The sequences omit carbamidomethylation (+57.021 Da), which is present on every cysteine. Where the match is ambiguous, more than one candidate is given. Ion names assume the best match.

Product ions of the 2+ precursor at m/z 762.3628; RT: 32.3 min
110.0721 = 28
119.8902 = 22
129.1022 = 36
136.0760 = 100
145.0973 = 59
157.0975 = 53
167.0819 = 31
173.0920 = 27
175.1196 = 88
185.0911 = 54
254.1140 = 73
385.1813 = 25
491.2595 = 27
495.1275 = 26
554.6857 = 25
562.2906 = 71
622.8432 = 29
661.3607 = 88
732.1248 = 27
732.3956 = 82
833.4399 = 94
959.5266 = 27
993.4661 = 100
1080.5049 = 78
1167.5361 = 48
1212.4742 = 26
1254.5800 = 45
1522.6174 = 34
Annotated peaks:
175.1196  y1
491.2595  y5
562.2906  y6
661.3607  y7
732.3956  y8
833.4399  y9
993.4661  y10
1080.5049  y11
1167.5361  y12
1254.5800  y13
173.0920  b2
145.0973  a2
157.0975  int. PS-CO
167.0819  int. PS-H2O
185.0911  int. PS
Shortlist:
  TAPSSSCTAVASAASR (firm, 99%)
Mods: only the fixed ones; Formula: C59H102N20O25S; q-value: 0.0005; Species: Homo sapiens; Observed mass: 1522.711 Da

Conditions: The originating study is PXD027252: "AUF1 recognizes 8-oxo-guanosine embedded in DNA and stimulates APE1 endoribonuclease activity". The sample derives from Homo sapiens. Recorded for this sample: treatment: bait: dsDNA with 8-oxo-riboG. Peptides were generated by digestion with trypsin. Fragmentation: HCD; instrument: Q Exactive.